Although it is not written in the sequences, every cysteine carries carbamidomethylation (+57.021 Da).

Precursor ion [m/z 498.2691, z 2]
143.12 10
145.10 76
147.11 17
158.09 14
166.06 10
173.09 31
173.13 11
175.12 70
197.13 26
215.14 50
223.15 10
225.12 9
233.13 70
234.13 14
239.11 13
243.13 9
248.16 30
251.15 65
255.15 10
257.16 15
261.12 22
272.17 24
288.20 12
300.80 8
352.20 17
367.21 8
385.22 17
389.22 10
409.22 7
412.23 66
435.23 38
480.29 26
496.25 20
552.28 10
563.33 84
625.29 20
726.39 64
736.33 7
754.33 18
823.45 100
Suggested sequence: TAPYKYPR
Reliability: 99%
Other candidates: none
Chemical formula: C47H70N12O12
Intensity explained: 61%
Cleavages seen: 6 of 7
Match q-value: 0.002
Precursor neutral mass: 994.524 Da
Stretches of unproven order: T1-A2
Fragment annotation:
143.12 10 = unknown
145.10 76 = a2
147.11 17 = unknown
158.09 14 = y1-NH3
166.06 10 = unknown
173.09 31 = b2
173.13 11 = unknown
175.12 70 = y1
197.13 26 = unknown
215.14 50 = unknown
223.15 10 = unknown
225.12 9 = unknown
233.13 70 = internal-PY-CO
234.13 14 = unknown
239.11 13 = unknown
243.13 9 = unknown
248.16 30 = unknown
251.15 65 = unknown
255.15 10 = y2-NH3
257.16 15 = unknown
261.12 22 = internal-PY
272.17 24 = y2
288.20 12 = unknown
300.80 8 = unknown
352.20 17 = unknown
367.21 8 = unknown
385.22 17 = unknown
389.22 10 = internal-PYK
409.22 7 = unknown
412.23 66 = y6 2+
435.23 38 = y3
480.29 26 = unknown
496.25 20 = unknown
552.28 10 = internal-PYKY
563.33 84 = y4
625.29 20 = unknown
726.39 64 = y5
736.33 7 = unknown
754.33 18 = unknown
823.45 100 = y6

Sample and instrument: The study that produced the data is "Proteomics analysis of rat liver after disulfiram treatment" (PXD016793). The sample comes from Rattus norvegicus. Experimental condition: strain: Sprague-Dawley; material: liver; treatment: disulfiram; dose: 100 mg/kg body weight; medium: standard diet; time: 12 weeks. The protease here was trypsin. How were the spectra acquired? On Q Exactive, using HCD.